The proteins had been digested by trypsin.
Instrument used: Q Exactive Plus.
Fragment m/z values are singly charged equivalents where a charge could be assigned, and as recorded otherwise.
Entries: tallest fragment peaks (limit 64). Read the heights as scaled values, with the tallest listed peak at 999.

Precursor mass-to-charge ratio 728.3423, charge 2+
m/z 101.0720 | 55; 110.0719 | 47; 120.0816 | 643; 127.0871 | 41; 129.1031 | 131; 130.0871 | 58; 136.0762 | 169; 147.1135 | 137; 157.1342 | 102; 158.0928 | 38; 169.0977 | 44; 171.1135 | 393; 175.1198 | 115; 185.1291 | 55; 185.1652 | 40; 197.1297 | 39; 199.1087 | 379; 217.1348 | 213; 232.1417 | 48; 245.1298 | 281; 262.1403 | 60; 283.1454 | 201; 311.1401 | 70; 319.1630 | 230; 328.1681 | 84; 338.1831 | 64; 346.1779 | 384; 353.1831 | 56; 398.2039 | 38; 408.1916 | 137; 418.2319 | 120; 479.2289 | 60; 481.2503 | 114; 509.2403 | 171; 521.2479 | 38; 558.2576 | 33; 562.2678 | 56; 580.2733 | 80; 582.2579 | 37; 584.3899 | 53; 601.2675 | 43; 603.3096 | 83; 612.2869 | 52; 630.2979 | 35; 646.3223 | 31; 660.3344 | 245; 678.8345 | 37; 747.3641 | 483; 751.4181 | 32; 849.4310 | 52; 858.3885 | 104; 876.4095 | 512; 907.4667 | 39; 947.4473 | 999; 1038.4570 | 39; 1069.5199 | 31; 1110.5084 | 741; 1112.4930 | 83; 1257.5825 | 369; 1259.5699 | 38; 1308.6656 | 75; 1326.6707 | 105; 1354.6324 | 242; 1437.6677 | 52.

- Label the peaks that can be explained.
  147.1135 y1 +K | 262.1403 y2 +D | 319.1630 y3 +G | 418.2319 y4 +V | 603.3096 y6 +GQ | 660.3344 y7 +G | 747.3641 y8 +S | 876.4095 y9 +E | 947.4473 y10 +A | 1110.5084 y11 +Y | 1257.5825 y12 +F | 1354.6324 y13 +P | 199.1087 b2 +TP | 346.1779 b3 +F | 509.2403 b4 +Y | 580.2733 b5 +A | 1038.4570 b10 | 129.1031 y1-H2O | 130.0871 y1-NH3 | 328.1681 b3-H2O | 562.2678 b5-H2O | 171.1135 a2 | 481.2503 a4 | 217.1348 int. PF-CO | 245.1298 int. PF | 283.1454 int. FY-CO | 311.1401 int. FY | 408.1916 int. PFY | 479.2289 int. PFYA | 101.0720 imm Q | 120.0816 imm F | 136.0762 imm Y

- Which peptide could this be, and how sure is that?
  TPFYAESGGQVGDK [very high]